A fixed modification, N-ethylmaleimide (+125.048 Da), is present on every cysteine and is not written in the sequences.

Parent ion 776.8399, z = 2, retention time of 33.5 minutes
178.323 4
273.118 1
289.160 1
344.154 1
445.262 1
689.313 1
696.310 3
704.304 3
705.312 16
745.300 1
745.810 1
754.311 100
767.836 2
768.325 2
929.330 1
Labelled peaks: b3 = 273.118 | y3 = 289.160 | b4 = 344.154 | y4 = 445.262 | y12-NH3²⁺ = 696.310 | precursor-H2O²⁺ = 767.836 | precursor-NH3²⁺ = 768.325
Top hit: SGQAAFGNM[Oxidation]CRGGR, strong, 90%
Chemical formula: C61H97N23O21S2
Mass error: -1.2 ppm
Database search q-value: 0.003
Measured neutral mass: 1551.665 Da
Order not shown by the fragments: S1-Q3, A5-C10, G12-R14

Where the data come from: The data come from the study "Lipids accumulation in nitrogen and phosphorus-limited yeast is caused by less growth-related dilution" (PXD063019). Species listed for the study: Yarrowia lipolytica and Rhodotorula toruloides. Recorded for this sample: strain: IFO0880; material: cells; method: label-free data-dependent acquisition, Orbitrap Fusion Lumos. Proteins were subjected to digestion with trypsin. These are HCD spectra.